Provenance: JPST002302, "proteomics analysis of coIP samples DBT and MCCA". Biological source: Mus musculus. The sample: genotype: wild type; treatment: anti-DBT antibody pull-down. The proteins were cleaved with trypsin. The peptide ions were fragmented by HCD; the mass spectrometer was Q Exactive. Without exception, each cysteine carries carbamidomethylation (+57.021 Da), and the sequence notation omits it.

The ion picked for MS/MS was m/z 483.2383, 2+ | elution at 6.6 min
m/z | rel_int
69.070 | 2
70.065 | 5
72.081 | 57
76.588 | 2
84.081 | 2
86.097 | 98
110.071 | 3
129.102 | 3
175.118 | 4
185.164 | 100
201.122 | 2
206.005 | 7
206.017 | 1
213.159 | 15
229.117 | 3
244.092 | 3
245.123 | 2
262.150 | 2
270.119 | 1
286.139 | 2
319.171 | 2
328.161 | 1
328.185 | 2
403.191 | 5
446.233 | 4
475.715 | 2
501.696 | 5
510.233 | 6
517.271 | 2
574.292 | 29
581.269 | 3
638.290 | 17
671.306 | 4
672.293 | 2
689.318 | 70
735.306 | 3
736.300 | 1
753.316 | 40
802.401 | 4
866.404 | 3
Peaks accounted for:
ion	m/z
y1	175.118
y2	262.150
y4	510.233
y5	581.269
y6	638.290
y7	753.316
y8	866.404
b2	213.159
b3	328.185
y2-17	245.123
y4-64	446.233
y5-64	517.271
y6-64	574.292
y7-64	689.318
y7-18	735.306
y8-64	802.401
a2	185.164
internal ID-28	201.122
internal ID	229.117
internal DGA	244.092
internal IDG	286.139
imm V	72.081
imm L/I	86.097
ID: VIDGATM(ox)SR
Probability: 0.99
Modified residues: oxidation on M7 | Formula: C38H68N12O15S | Mass error: -2.8 ppm | Bond coverage: 7 of 8 | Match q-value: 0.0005 | Observed mass: 964.462 Da | Stretches of unproven order: T6-M7